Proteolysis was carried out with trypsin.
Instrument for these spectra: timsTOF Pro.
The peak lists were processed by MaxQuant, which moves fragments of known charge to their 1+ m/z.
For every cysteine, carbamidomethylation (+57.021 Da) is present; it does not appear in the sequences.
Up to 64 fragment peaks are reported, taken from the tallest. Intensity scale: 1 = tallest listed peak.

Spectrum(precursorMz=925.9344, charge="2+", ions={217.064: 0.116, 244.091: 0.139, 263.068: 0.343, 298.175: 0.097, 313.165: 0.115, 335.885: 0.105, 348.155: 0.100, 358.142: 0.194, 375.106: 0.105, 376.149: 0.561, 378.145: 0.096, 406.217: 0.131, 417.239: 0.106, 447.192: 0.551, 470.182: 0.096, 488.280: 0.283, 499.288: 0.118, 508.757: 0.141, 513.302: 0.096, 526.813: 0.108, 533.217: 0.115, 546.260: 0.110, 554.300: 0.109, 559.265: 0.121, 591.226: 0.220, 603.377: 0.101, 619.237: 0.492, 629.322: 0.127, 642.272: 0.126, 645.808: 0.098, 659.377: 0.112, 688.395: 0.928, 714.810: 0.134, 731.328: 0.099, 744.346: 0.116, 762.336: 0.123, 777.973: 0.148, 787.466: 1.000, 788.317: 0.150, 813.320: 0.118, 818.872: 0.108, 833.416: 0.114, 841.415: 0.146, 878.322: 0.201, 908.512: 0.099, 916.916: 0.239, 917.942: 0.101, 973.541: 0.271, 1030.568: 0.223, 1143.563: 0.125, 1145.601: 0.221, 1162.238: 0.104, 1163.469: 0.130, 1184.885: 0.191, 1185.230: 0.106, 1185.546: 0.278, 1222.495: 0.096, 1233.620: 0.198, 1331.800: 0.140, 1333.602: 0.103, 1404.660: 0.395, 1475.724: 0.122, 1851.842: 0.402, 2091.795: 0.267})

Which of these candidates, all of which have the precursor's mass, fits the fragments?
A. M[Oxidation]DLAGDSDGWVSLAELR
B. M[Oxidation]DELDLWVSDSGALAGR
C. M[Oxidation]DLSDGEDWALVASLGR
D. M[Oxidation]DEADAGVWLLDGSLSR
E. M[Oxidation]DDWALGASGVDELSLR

Candidate A: M[Oxidation]DLAGDSDGWVSLAELR. Count the b and y ions that match: 15 for A, 2 for B, 3 for C, 1 for D and 1 for E.

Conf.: firm
Fragment matches:
ion	m/z
y7	787.466
y6	688.395
b3	376.149
b4	447.192
b6	619.237
y13	1404.660
b2	263.068
y4	488.280
y8	973.541
precursor-H2O^2+	916.916
y9	1030.568
y10	1145.601
b9	878.322
b3-H2O	358.142
int(AGD)	244.091
b11	1163.469
b7-CH4SO	642.272
y14	1475.724
y3	417.239
a3	348.155